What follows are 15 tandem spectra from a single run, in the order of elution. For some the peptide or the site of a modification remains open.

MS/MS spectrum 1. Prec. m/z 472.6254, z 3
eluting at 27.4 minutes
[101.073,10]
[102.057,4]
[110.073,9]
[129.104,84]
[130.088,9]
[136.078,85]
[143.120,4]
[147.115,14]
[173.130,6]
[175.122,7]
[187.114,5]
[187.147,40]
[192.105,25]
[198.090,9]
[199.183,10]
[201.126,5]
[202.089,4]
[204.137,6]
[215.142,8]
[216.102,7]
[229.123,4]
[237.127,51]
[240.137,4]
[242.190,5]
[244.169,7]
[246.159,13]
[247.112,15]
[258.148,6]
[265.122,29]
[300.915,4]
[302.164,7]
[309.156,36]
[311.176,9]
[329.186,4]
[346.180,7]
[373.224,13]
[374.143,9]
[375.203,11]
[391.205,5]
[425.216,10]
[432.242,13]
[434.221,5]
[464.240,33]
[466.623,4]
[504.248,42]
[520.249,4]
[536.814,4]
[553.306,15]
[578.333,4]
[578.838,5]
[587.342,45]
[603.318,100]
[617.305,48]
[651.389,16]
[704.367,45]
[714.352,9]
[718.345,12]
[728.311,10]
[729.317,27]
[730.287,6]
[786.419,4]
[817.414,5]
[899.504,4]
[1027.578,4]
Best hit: IKTALRQSELQK as its M+1 isotope (highly likely)
Fragment annotation: imm(Q) at 101.073, imm(E) at 102.057, y1-H2O at 129.104, y1-NH3 at 130.088, y1 at 147.115, b2 at 242.190, y2-NH3 at 258.148, y9^2 at 536.814, y10-H2O^2 at 578.333, y10-H2O^2 M+1 at 578.838, y10^2 at 587.342, y11^2 at 651.389

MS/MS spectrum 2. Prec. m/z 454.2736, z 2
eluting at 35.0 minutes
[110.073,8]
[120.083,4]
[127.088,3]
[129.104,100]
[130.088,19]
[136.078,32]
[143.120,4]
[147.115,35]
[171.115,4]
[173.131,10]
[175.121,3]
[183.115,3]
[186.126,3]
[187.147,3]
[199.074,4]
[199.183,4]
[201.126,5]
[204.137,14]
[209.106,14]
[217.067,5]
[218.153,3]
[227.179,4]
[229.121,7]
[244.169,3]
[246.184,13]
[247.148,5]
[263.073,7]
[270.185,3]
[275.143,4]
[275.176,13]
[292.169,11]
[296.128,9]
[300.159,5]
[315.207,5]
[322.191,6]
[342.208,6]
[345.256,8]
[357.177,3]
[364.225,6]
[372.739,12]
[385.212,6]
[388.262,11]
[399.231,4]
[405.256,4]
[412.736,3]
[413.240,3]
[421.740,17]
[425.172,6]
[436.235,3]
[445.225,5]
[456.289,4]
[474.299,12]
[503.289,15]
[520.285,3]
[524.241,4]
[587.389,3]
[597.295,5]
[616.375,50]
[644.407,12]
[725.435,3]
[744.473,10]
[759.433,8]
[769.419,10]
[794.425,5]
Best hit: YKIDIAGK (almost certain)
Fragment annotation: y1-H2O at 129.104, y1-NH3 at 130.088, imm(Y) at 136.078, y1 at 147.115, y2-H2O at 186.126, y2 at 204.137, b2-NH3 at 275.143, y3 at 275.176, b2 at 292.169, internal DIA at 300.159, internal IDI at 342.208, y7-NH3^2 at 364.225, y7^2 at 372.739, y4 at 388.262, b3 at 405.256, y5 at 503.289, b4 at 520.285, y6 at 616.375, y7 at 744.473

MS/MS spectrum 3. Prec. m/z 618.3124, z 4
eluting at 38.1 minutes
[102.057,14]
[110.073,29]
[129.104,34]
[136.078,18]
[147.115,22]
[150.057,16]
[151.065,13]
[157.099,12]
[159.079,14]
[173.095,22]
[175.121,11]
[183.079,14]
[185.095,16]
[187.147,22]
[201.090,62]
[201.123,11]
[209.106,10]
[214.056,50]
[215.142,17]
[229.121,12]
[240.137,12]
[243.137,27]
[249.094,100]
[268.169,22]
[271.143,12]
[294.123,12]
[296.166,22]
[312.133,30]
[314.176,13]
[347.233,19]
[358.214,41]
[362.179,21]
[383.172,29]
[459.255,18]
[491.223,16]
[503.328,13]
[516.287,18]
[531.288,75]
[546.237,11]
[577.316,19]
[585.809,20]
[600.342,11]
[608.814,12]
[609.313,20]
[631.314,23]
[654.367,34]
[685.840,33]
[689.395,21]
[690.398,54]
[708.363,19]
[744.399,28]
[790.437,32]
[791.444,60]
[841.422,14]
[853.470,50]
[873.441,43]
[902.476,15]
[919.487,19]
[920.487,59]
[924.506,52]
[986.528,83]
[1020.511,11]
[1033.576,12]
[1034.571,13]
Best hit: TGSTPSKEPGALHQLNDNYFHR as its M+1 isotope (less likely)
Fragment annotation: imm(E) at 102.057, imm(H) at 110.073, imm(Y) at 136.078, b2 at 159.079, y1 at 175.121, y3 at 459.255, y18^3 at 708.363, b15-NH3^2 at 744.399, y14^2 at 841.422

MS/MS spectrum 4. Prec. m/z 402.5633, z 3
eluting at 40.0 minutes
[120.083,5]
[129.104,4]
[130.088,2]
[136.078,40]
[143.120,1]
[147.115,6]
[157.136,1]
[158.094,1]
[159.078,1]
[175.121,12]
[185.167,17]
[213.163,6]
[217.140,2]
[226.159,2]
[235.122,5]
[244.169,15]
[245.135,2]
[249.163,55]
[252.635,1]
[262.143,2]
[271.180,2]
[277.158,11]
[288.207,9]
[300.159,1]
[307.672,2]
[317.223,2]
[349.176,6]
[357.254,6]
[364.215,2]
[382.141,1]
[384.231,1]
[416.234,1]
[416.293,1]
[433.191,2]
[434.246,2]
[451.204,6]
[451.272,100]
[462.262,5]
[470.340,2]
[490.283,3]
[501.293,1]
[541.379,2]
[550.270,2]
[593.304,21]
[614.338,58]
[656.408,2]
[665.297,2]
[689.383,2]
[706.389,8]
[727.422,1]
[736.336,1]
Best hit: PHSEVDAILPK (about even); else PHTDVDAILPK (less likely)
Fragment annotation, taking the likeliest candidate: y1-H2O at 129.104, y1-NH3 at 130.088, y1 at 147.115, y2-H2O at 226.159, b2 at 235.122, y2 at 244.169, y3 at 357.254, b4-H2O at 433.191, y8-NH3^2 at 434.246, b4 at 451.204, y4 at 470.340, y5 at 541.379, b5 at 550.270, y6 at 656.408, b6 at 665.297, b7 at 736.336

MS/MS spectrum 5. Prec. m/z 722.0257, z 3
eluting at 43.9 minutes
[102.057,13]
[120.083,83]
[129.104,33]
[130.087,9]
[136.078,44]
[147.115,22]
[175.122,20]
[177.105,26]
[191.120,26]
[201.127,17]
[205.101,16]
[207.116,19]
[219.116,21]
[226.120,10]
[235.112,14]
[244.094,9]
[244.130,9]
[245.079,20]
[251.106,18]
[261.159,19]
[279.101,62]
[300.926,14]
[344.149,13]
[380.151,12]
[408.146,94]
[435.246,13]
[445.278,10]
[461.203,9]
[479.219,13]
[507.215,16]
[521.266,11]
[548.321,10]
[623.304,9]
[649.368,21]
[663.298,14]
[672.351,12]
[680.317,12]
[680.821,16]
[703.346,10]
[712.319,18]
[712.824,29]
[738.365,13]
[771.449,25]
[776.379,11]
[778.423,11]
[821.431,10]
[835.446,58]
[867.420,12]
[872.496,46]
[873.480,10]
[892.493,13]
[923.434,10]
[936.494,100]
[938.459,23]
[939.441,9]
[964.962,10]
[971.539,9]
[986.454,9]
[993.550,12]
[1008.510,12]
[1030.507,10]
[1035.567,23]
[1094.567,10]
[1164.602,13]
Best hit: TTVNFWHSMSGVNQEALNK as its M+1 isotope (about even)
Fragment annotation: imm(F) at 120.083, y1-NH3 at 130.087, y1 at 147.115, y2-NH3 at 244.130, y2 at 261.159, y4 at 445.278, y10-H2O^2 at 521.266

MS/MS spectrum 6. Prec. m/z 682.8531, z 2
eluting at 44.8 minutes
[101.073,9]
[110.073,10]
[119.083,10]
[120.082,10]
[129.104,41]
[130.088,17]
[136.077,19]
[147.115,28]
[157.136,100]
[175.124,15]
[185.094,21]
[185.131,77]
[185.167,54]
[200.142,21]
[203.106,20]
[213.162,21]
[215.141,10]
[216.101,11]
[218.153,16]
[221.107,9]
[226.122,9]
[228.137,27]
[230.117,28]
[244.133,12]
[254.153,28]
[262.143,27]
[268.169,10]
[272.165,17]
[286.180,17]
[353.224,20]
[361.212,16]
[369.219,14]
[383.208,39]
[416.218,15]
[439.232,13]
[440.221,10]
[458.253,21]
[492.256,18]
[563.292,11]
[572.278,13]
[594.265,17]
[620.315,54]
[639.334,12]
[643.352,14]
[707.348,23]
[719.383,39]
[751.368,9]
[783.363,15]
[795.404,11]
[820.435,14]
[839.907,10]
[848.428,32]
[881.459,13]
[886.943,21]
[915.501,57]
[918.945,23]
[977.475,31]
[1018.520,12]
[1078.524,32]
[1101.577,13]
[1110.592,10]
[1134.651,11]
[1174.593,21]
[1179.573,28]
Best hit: ALTTEEVGAMVDK as its M+1 isotope (almost certain)
Fragment annotation: y1-H2O at 129.104, y1-NH3 at 130.088, y1 at 147.115, a2 at 157.136, b2 at 185.131, internal VGA at 228.137, y2-H2O at 244.133, y2 at 262.143, b3-H2O at 268.169, b3 at 286.180, y3 at 361.212, b4-H2O at 369.219, y4 at 492.256, y5 at 563.292, y6 at 620.315, y7 at 719.383, y8 at 848.428, y9 at 977.475, y10 at 1078.524, y11 at 1179.573

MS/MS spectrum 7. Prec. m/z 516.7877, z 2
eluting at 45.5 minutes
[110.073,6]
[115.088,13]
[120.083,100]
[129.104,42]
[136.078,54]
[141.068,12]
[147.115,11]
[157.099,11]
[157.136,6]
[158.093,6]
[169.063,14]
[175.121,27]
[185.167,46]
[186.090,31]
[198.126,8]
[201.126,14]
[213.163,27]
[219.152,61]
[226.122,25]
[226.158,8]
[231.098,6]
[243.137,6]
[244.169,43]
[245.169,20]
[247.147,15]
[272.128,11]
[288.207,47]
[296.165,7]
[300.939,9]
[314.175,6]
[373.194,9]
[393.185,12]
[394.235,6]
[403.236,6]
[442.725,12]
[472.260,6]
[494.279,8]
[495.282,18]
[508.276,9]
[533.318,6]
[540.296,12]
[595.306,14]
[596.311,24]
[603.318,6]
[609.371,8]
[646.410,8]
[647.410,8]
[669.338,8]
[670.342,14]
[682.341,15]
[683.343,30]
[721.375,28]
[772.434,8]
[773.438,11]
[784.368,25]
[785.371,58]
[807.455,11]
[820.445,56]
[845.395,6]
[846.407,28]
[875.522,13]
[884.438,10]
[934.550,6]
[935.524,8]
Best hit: PQFVMSVPK (more likely than not)
Fragment annotation: imm(F) at 120.083, y1-H2O at 129.104, y1 at 147.115, a2 at 198.126, b2 at 226.122, y2-H2O at 226.158, y2 at 244.169, b3 at 373.194, b4 at 472.260, precursor-NH3^2 at 508.276, y7 at 807.455, y8 at 935.524

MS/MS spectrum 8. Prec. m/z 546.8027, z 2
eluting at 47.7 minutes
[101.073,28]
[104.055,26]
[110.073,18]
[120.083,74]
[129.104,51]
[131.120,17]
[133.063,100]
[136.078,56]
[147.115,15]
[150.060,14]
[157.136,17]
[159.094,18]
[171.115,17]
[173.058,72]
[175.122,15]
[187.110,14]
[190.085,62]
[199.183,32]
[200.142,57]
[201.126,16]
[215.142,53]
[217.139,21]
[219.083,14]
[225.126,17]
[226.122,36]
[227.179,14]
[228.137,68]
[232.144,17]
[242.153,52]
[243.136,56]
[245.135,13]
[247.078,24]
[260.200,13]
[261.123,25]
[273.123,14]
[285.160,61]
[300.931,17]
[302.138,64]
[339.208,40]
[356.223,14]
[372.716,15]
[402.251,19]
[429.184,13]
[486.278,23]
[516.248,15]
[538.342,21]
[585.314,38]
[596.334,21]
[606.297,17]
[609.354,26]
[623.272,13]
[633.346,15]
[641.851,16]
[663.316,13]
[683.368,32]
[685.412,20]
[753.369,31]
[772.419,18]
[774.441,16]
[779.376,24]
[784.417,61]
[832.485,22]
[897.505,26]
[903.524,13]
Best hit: KAPQIFFAGN (almost certain)
Fragment annotation: imm(Q) at 101.073, imm(F) at 120.083, y1 at 133.063, y2-NH3 at 173.058, y2 at 190.085, b2 at 200.142, y3 at 261.123, internal PQI at 339.208, internal PQIF at 486.278, b5 at 538.342, internal PQIFF at 633.346, b6 at 685.412, y7-NH3 at 779.376, b7 at 832.485, b8 at 903.524

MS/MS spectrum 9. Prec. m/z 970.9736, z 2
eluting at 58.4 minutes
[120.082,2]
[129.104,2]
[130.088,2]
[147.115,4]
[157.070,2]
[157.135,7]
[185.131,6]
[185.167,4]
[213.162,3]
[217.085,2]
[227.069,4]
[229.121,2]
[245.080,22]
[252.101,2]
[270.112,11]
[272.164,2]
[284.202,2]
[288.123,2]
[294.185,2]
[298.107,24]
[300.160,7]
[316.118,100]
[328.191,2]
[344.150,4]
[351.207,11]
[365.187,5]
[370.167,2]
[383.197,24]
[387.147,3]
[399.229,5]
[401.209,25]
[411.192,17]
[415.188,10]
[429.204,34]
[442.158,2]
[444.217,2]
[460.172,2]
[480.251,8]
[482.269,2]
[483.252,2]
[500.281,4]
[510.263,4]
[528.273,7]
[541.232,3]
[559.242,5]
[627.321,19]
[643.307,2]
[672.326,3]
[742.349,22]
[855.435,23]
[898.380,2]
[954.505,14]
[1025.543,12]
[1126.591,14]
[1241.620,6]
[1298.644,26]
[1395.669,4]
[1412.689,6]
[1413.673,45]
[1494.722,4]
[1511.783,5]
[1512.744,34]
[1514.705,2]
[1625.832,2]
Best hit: EDAIVN(+0.98)GDTAVIDFEGFK (almost certain)
Fragment annotation: imm(F) at 120.082, y1-H2O at 129.104, y1-NH3 at 130.088, y1 at 147.115, internal AI-CO at 157.135, internal AI at 185.131, internal IV-CO at 185.167, internal IV at 213.162, a2 at 217.085, b2-H2O at 227.069, internal ID at 229.121, b2 at 245.080, internal TAV at 272.164, internal AIV at 284.202, a3 at 288.123, y2 at 294.185, b3-H2O at 298.107, internal DAI at 300.160, b3 at 316.118, internal IVN(+0.98) at 328.191, y3 at 351.207, internal DAIV at 399.229, a4 at 401.209, b4-H2O at 411.192, b4 at 429.204, y4 at 480.251, a5 at 500.281, b5-H2O at 510.263, b5 at 528.273, y5 at 627.321, b6 at 643.307, y6 at 742.349, y7 at 855.435, y8 at 954.505, y9 at 1025.543, y10 at 1126.591, y11 at 1241.620, y12 at 1298.644, y13-H2O at 1395.669, y13 at 1413.673, y14-H2O at 1494.722, y14 at 1512.744, y15 at 1625.832

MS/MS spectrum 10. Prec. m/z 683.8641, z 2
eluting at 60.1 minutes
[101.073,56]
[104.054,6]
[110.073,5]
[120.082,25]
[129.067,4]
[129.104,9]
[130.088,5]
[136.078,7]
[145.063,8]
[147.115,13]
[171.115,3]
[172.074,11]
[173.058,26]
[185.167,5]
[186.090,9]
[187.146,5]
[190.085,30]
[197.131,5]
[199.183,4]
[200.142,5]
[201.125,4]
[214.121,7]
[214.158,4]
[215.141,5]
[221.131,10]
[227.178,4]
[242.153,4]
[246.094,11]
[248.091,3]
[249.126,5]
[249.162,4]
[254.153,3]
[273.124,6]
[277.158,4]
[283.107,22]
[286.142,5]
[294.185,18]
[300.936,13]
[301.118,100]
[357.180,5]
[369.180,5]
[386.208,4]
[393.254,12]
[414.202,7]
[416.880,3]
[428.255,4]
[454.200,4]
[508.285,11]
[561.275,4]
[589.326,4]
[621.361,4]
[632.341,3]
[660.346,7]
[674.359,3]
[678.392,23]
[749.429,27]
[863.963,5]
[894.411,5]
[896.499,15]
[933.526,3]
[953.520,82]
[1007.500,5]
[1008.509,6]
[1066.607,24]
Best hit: N(+0.98)GQIGFAGLDVFK (almost certain)
Fragment annotation: imm(Q) at 101.073, imm(F) at 120.082, internal AG at 129.067, y1-H2O at 129.104, y1-NH3 at 130.088, a2 at 145.063, y1 at 147.115, internal IG at 171.115, b2 at 173.058, internal GQ at 186.090, internal QI-CO at 214.158, internal QI at 242.153, a3 at 273.124, y2-NH3 at 277.158, b3-H2O at 283.107, internal GLD at 286.142, y2 at 294.185, b3 at 301.118, internal AGLD at 357.180, a4 at 386.208, y3 at 393.254, b4 at 414.202, b5-NH3 at 454.200, y4 at 508.285, y11-NH3^2 at 589.326, y6 at 678.392, y7 at 749.429, y8 at 896.499, y9 at 953.520, y10 at 1066.607

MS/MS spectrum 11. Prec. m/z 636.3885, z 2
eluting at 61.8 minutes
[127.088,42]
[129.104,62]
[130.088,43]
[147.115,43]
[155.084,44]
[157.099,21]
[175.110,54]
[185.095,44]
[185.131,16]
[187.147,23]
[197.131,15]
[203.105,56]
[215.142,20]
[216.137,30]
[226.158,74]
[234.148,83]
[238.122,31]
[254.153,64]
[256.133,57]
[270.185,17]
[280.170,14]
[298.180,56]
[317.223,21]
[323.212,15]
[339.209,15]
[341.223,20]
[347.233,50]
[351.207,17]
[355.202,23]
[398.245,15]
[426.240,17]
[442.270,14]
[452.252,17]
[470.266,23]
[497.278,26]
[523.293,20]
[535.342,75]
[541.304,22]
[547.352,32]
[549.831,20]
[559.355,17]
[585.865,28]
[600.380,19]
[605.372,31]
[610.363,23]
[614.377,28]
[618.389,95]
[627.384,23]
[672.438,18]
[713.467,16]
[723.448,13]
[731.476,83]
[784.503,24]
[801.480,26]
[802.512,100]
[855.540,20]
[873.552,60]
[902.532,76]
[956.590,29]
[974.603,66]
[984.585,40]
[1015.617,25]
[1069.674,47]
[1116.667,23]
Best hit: TTLT(-18.01)AAIATVLSK (less likely)
Fragment annotation: internal T(-18.01)A-CO at 127.088, y1-H2O at 129.104, y1-NH3 at 130.088, y1 at 147.115, internal T(-18.01)A at 155.084, a2 at 175.110, b2-H2O at 185.095, internal AI at 185.131, internal TL-CO at 187.147, internal LT(-18.01) at 197.131, b2 at 203.105, internal TL at 215.142, y2-H2O at 216.137, y2 at 234.148, b3-H2O at 298.180, internal LT(-18.01)AA at 339.209, y3 at 347.233, a5 at 442.270, b5-H2O at 452.252, b5 at 470.266, b6-H2O at 523.293, y11^2 at 535.342, b6 at 541.304, y5 at 547.352, y12^2 at 585.865, y6-H2O at 600.380, y6 at 618.389, precursor-H2O^2 at 627.384, y7-H2O at 713.467, y7 at 731.476, y8-H2O at 784.503, y8 at 802.512, y9-H2O at 855.540, y9 at 873.552, y10 at 956.590, y11 at 1069.674

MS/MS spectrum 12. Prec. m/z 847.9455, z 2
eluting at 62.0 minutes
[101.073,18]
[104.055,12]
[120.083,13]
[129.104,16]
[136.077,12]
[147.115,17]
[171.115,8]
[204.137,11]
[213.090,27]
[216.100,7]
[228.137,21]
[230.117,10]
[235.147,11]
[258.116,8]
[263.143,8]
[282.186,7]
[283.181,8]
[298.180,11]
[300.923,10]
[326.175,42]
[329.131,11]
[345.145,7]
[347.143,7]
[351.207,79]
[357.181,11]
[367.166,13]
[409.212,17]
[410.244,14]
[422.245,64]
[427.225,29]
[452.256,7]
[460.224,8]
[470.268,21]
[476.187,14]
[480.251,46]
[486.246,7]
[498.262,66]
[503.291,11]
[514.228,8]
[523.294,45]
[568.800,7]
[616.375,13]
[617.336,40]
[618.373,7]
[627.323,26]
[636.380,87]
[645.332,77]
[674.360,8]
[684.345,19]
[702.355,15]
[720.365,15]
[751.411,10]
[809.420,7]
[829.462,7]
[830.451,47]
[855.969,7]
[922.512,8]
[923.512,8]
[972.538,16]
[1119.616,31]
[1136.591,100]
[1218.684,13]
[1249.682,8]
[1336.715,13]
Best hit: MSQEVFDQILNEIK as its M+1 isotope (highly likely)
Fragment annotation: imm(Q) at 101.073, imm(M) at 104.055, imm(F) at 120.083, y1-H2O at 129.104, y1 at 147.115, b3-H2O at 329.131, b3 at 347.143, b4 at 476.187, y4 at 503.291, y5 at 616.375, y11^2 at 674.360, y8 at 972.538, y9 at 1119.616, y10 at 1218.684

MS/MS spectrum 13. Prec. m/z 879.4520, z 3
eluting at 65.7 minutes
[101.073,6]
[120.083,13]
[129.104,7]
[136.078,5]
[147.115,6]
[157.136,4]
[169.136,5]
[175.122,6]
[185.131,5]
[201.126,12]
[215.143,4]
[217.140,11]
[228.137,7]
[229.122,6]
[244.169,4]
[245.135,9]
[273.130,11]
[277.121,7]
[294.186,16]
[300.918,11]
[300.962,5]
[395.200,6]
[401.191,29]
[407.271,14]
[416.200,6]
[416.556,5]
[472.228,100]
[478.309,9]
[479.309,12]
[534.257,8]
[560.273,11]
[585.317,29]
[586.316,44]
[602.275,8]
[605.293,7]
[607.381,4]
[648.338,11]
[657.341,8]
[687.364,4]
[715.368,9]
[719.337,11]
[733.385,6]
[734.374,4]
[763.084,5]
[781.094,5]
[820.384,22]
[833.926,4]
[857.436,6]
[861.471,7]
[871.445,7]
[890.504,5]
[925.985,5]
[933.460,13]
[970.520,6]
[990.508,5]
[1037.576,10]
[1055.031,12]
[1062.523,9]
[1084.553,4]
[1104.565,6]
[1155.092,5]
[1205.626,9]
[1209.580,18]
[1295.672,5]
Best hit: KEEIVEEINQTIFEITNANMNR as its M+1 isotope (highly likely)
Fragment annotation: imm(Q) at 101.073, imm(F) at 120.083, y1 at 175.122, y4 at 534.257, y5 at 605.293, b11-H2O^2 at 648.338, b11^2 at 657.341, y6 at 719.337, y7 at 820.384, b7 at 857.436, y8 at 933.460, b8 at 970.520, y9 at 1062.523, b9 at 1084.553, y10 at 1209.580, b11-H2O at 1295.672

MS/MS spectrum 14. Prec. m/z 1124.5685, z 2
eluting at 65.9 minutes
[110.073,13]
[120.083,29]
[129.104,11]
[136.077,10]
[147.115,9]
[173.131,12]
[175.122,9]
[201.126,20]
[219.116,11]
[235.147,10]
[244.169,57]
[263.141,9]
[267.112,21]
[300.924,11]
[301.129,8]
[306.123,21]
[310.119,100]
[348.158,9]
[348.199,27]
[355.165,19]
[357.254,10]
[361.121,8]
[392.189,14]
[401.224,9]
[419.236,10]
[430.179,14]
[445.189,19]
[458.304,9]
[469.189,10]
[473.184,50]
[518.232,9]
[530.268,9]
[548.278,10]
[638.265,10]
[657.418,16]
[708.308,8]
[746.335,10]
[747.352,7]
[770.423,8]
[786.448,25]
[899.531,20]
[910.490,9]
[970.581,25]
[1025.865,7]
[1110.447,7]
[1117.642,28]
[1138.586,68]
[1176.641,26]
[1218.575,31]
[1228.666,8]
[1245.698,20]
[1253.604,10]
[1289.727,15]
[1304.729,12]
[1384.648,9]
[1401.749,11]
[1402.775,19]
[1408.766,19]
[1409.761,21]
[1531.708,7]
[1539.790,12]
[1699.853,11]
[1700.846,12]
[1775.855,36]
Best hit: SLFAEC(+57.02)MYQFAIEAQTLPK as its M+1 isotope (almost certain)
Fragment annotation: imm(F) at 120.083, y1-H2O at 129.104, imm(Y) at 136.077, y1 at 147.115, a2 at 173.131, b2 at 201.126, y2 at 244.169, internal FAE at 348.158, b3 at 348.199, y3 at 357.254, internal AEC(+57.02) at 361.121, b4-H2O at 401.224, b4 at 419.236, y4 at 458.304, b5-H2O at 530.268, b5 at 548.278, b6 at 708.308, y7 at 786.448, y8 at 899.531, y9 at 970.581, y10 at 1117.642, y11-NH3 at 1228.666, y11 at 1245.698, y12 at 1408.766, y12 M+1 at 1409.761, y14 at 1699.853, y14 M+1 at 1700.846

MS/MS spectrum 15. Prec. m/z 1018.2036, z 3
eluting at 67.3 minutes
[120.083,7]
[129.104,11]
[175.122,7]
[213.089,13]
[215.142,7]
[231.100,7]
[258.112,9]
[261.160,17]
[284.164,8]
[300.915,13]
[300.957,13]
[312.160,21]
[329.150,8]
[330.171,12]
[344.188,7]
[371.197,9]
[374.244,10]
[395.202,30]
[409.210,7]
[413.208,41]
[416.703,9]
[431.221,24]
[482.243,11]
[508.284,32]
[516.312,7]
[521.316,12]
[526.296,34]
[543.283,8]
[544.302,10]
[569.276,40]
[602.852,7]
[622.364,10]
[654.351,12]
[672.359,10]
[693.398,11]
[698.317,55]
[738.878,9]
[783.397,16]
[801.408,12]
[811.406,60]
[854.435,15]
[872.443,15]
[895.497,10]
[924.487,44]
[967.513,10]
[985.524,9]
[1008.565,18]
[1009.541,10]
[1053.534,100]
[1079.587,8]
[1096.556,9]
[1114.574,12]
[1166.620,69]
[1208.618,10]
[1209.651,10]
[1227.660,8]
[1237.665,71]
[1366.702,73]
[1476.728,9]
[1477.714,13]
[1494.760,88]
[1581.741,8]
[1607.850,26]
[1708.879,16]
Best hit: LGEAKPAVELLTTFDEEEADSLATFINK as its M+1 isotope (highly likely)
Fragment annotation: imm(F) at 120.083, y1-H2O at 129.104, y2 at 261.160, b4 at 371.197, y3 at 374.244, y4 at 521.316, b12-H2O^2 at 602.852, y5 at 622.364, y6 at 693.398, b9 at 895.497, y10 at 1079.587, y11 at 1208.618, y14 at 1581.741

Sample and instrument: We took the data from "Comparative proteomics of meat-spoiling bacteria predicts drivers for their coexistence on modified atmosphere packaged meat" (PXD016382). Conditions of this sample: material: bacterial cells; medium: meat simulation medium; time: exponential growth phase. The protease here was trypsin. Spectra from Q Exactive HF-X, fragmentation method HCD.